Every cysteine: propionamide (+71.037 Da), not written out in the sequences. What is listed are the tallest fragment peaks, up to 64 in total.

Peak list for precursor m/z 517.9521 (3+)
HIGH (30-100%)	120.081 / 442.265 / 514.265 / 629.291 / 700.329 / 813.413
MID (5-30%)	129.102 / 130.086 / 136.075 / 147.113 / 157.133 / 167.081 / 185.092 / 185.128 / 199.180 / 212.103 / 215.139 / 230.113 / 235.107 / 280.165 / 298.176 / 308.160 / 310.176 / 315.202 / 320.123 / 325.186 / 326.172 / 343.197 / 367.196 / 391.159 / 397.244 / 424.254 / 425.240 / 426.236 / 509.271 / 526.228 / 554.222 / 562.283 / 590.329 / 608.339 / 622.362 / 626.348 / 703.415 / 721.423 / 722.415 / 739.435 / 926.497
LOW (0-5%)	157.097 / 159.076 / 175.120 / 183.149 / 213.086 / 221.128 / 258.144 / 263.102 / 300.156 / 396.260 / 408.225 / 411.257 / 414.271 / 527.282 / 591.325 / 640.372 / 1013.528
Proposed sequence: QTIVPSLIADFGYK (99%)
Chemical formula: C73H114N16O21
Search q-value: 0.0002
Observed mass: 1550.834 Da
Identified fragments:
* 120.081 = imm F
* 129.102 = y(1)-H2O
* 130.086 = y(1)-NH3
* 136.075 = imm Y
* 147.113 = y(1)
* 157.097 = int. PS-CO
* 157.133 = int. IA-CO
* 167.081 = int. PS-H2O
* 185.092 = int. PS
* 185.128 = int. IA
* 212.103 = b(2)-H2O
* 213.086 = b(2)-NH3
* 215.139 = int. TI
* 230.113 = b(2)
* 235.107 = int. DF-CO
* 263.102 = int. DF
* 280.165 = int. PSL-H2O
* 298.176 = int. PSL
* 300.156 = int. IAD
* 310.176 = y(2)
* 315.202 = a(3)
* 320.123 = int. DFG
* 325.186 = b(3)-H2O
* 326.172 = b(3)-NH3
* 343.197 = b(3)
* 367.196 = y(3)
* 391.159 = int. ADFG
* 397.244 = int. IVPS
* 411.257 = int. TIVP
* 414.271 = a(4)
* 424.254 = b(4)-H2O
* 425.240 = b(4)-NH3
* 442.265 = b(4)
* 514.265 = y(4)
* 608.339 = b(6)-H2O
* 626.348 = b(6)
* 629.291 = y(5)
* 700.329 = y(6)
* 721.423 = b(7)-H2O
* 739.435 = b(7)
* 813.413 = y(7)
* 926.497 = y(8)
* 1013.528 = y(9)

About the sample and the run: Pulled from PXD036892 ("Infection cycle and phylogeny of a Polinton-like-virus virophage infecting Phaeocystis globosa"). The study isolates and characterises a virophage (PgVV-14T) that co-infects the alga Phaeocystis globosa together with the giant virus PgV-14T. Proteomics was done on purified viral particles, a virophage-only lysate, and infected versus control cells at early, middle and late infection (4, 6 and 8 h). Experimental condition: method: Q Exactive HF. Cleavage enzyme: trypsin. How were the ions fragmented? By HCD.